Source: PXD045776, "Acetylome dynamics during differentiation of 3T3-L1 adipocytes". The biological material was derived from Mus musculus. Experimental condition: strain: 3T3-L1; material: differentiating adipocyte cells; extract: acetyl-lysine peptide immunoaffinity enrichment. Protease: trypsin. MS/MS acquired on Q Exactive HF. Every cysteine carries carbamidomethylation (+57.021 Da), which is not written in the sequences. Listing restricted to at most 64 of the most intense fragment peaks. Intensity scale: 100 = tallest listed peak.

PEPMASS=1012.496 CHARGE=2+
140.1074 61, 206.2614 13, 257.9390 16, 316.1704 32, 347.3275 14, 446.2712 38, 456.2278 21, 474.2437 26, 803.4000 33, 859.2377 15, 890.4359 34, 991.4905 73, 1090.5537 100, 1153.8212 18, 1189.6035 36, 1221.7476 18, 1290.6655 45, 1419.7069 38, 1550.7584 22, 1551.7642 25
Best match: SAMK[Propionyl]METVVTSPMEGTIR (highly likely, 90%)
Elemental formula: C84H146N22O29S3 | Backbone bonds with an ion: 9 of 17 | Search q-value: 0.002 | Termini: one end was not made by the enzyme
Peak identities:
| m/z | ion |
|---|---|
| 446.2712 | y4 |
| 803.4000 | y7 |
| 890.4359 | y8 |
| 991.4905 | y9 |
| 1090.5537 | y10 |
| 1189.6035 | y11 |
| 1290.6655 | y12 |
| 1419.7069 | y13 |
| 1550.7584 | y14 |
| 474.2437 | b4 |
| 456.2278 | b4-H2O |
| 316.1704 | internal MK[Propionyl] |
| 1551.7642 | y14 iso1 |